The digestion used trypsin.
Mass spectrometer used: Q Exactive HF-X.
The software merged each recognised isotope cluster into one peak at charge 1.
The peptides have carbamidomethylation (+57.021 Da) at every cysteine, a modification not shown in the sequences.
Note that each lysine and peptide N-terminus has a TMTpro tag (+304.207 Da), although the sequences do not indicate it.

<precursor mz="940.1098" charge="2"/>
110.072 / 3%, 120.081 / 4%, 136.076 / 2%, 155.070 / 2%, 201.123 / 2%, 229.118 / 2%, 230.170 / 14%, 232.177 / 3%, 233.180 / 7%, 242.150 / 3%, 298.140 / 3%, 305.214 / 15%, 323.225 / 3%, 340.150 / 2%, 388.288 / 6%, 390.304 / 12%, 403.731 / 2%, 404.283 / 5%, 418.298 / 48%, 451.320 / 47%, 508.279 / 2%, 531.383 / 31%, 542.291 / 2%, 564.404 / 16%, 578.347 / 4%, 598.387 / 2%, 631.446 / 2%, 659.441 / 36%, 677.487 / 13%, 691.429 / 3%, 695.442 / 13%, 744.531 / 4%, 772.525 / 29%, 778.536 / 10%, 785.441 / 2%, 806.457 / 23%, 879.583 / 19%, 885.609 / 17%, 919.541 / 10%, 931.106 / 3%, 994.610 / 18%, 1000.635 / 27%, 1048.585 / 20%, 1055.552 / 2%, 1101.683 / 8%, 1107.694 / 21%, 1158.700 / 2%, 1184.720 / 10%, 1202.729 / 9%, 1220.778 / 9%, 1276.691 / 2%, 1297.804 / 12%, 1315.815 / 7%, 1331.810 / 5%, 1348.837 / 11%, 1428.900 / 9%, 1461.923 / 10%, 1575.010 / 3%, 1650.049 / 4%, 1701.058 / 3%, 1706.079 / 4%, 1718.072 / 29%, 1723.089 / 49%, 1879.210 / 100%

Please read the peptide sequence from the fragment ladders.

The uncharged mass of the precursor at m/z 940.1098 (2+) is 1878.205 Da.

y series | from C-terminus | start H2O + H+ (19.018):
y1 451.320: +432.302 = K(+304.21)
y2 564.404: +113.084 = L/I
y3 677.487: +113.083 = L/I
y4 778.536: +101.049 = T
y5 879.583: +101.047 = T
y6 994.610: +115.027 = D
y7 1107.694: +113.084 = L/I
y8 1220.778: +113.084 = L/I
y9 1348.837: +128.059 = Q
y10 1461.923: +113.086 = L/I
From: last y ion; to: whole peptide (MH+); difference: 417.29 = L/I with the terminal +304.21

Take a proton (1.007) as the start and read the b series from the N-terminus:
b1 418.298: +417.291 = L/I with the terminal +304.21
b2 531.383: +113.085 = L/I
b3 659.441: +128.058 = Q
b4 772.525: +113.084 = L/I
b5 885.609: +113.084 = L/I
b6 1000.635: +115.026 = D
b7 1101.683: +101.048 = T
b8 1202.729: +101.046 = T
b9 1315.815: +113.086 = L/I
b10 1428.900: +113.085 = L/I
MH+ minus water minus the last b ion: 432.30 = K(+304.21)

Assigned peptide LIQIIDTTLLK, theoretical mass 1878.205 Da. The steps do not tell L from I, so the letters chosen there are not shown by the ladders.

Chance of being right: 0.99
Peak identities:
| m/z | ion |
|---|---|
| 201.123 | int. ID-CO |
| 229.118 | int. ID |
| 242.150 | int. IQ |
| 305.214 | tag ion |
| 390.304 | a1 |
| 418.298 | b1 |
| 451.320 | y1 |
| 531.383 | b2 |
| 564.404 | y2 |
| 631.446 | a3 |
| 659.441 | b3 |
| 677.487 | y3 |
| 744.531 | a4 |
| 772.525 | b4 |
| 778.536 | y4 |
| 879.583 | y5 |
| 885.609 | b5 |
| 931.106 | p-H2O^2 |
| 994.610 | y6 |
| 1000.635 | b6 |
| 1101.683 | b7 |
| 1107.694 | y7 |
| 1184.720 | b8-H2O |
| 1202.729 | b8 |
| 1220.778 | y8 |
| 1297.804 | b9-H2O |
| 1315.815 | b9 |
| 1331.810 | y9-NH3 |
| 1348.837 | y9 |
| 1428.900 | b10 |
| 1461.923 | y10 |
| 1879.210 | p |